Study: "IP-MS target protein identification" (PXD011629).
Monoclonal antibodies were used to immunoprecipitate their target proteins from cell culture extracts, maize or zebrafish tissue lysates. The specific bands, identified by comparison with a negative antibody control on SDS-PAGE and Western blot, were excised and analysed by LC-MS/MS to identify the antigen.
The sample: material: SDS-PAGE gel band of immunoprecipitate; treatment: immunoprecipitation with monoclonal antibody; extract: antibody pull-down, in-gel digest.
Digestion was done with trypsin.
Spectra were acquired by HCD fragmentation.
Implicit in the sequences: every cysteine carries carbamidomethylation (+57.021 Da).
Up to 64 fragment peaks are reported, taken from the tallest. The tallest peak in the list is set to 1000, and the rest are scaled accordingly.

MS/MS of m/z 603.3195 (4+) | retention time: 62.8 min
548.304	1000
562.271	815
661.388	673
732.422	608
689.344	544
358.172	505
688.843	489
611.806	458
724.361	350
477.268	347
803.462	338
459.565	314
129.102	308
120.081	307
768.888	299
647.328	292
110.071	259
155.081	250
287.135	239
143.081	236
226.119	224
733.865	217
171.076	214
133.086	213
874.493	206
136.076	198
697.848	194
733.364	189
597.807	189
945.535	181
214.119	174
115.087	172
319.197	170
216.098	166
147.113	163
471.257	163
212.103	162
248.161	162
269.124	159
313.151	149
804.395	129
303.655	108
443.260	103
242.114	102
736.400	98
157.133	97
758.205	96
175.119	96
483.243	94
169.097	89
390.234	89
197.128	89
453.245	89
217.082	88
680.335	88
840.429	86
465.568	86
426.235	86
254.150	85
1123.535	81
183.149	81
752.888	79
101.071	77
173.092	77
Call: KVEHEISEGNVATAAAAALASAATK - confident
Modifications: none
Monoisotopic mass: 2409.2500 Da
Bond coverage: 16 of 24
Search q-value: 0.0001
Protein match: SWI/SNF complex subunit SMARCC1 (SMARCC1, Q92922)
Precursor neutral mass: 2409.249 Da
Stretches of unproven order: K1-I6, S7-N10
Ion assignments: imm. H 110.071 | int AA-CO 115.087 | y1-H2O 129.102 | int AA 143.081 | y1 147.113 | int AT-H2O 155.081 | int AT 173.092 | int NV 214.119 | int SE 217.082 | y2 248.161 | y3 319.197 | y4 390.234 | b13³⁺ 465.568 | y5 477.268 | y6 548.304 | b10²⁺ 562.271 | b11²⁺ 611.806 | b12²⁺ 647.328 | y7 661.388 | b13-H2O²⁺ 688.843 | b13-H2O²⁺+i 689.344 | b13²⁺ 697.848 | b14-H2O²⁺ 724.361 | y8 732.422 | b14²⁺ 733.364 | b14²⁺+i 733.865 | b6 736.400 | b15²⁺ 768.888 | y9 803.462 | b16²⁺ 804.395 | y10 874.493 | y11 945.535 | b10 1123.535